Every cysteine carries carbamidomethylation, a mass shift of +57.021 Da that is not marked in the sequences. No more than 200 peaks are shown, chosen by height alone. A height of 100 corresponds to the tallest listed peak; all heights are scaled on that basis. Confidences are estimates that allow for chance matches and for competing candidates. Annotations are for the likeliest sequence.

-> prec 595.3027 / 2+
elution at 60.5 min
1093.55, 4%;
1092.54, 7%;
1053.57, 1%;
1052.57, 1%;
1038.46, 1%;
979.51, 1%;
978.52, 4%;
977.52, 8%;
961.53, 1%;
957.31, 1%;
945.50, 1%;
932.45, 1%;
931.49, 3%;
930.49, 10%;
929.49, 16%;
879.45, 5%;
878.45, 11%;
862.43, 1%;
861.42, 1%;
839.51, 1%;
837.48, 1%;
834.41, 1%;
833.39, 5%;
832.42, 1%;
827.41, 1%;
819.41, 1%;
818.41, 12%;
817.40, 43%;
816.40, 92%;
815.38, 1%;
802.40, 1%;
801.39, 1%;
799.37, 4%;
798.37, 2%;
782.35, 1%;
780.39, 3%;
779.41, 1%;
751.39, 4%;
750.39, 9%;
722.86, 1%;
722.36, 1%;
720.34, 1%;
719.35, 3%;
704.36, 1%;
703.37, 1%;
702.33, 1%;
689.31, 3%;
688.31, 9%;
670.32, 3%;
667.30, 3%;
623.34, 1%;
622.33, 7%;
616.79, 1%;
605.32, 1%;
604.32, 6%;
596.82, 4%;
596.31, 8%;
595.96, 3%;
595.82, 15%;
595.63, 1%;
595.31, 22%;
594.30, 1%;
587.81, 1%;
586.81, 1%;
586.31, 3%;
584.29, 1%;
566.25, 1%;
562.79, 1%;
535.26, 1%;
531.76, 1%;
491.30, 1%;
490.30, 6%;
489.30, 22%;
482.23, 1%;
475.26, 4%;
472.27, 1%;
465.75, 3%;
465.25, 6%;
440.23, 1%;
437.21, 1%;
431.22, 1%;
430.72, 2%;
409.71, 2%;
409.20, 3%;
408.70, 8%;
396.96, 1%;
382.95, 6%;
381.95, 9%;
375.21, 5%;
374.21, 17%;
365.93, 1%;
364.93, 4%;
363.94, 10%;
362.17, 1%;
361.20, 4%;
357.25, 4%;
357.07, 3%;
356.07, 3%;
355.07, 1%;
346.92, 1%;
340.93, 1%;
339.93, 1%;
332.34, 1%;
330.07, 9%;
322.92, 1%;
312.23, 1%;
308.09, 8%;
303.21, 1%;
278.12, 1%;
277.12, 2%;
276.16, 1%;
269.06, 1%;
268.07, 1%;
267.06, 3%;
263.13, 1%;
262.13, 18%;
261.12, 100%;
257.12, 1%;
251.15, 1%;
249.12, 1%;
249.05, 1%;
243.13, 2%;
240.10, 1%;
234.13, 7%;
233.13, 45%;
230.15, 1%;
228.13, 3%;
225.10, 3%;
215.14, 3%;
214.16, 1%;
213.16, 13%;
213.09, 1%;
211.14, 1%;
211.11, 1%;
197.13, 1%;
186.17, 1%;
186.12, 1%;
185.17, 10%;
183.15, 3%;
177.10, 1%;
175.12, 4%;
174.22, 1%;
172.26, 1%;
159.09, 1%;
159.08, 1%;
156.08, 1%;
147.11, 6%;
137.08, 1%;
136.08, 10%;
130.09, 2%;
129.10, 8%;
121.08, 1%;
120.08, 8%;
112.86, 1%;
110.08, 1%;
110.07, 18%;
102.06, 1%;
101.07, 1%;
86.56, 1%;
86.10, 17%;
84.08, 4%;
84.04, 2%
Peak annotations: 84.08 (imm(K-NH3)), 86.10 (imm(L/I)), 129.10 (y1-H2O), 130.09 (y1-NH3), 136.08 (imm(Y)), 137.08 (imm(Y) iso1), 147.11 (y1), 159.09 (imm(W)), 183.15 (int(IP-CO)), 211.14 (int(IP)), 213.09 (int(PD)), 233.13 (a2), 234.13 (a2 iso1), 261.12 (b2), 262.13 (b2 iso1), 263.13 (b2 iso2), 303.21 (y2), 374.21 (b3), 375.21 (b3 iso1), 408.70 (y6^2+), 409.20 (y6^2+ iso1), 409.71 (y6^2+ iso2), 465.25 (y7^2+), 465.75 (y7^2+ iso1), 472.27 (y3-NH3), 489.30 (y3), 490.30 (y3 iso1), 491.30 (y3 iso2), 586.31 (y4-H2O), 604.32 (y4), 702.33 (y5-NH3), 719.35 (y5), 799.37 (y6-NH3), 816.40 (y6), 817.40 (y6 iso1), 818.41 (y6 iso2), 819.41 (y6 iso3), 929.49 (y7), 930.49 (y7 iso1), 1092.54 (y8), 1093.55 (y8 iso1)
Proposed sequence: PYIPDDWRK, 99%
Modified residues: none
Chemical formula: C56H80N14O15
Theoretical neutral mass: 1188.5928 Da
Mass error: -1.6 ppm
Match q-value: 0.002
Neutral mass: 1188.591 Da
Residues whose order the peaks leave open: none

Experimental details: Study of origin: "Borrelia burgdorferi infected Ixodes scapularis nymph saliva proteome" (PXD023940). Sample conditions: organism: Ixodes scapularis; material: saliva. Enzymatic digestion was performed using trypsin. Measurements were performed with Q Exactive as the instrument.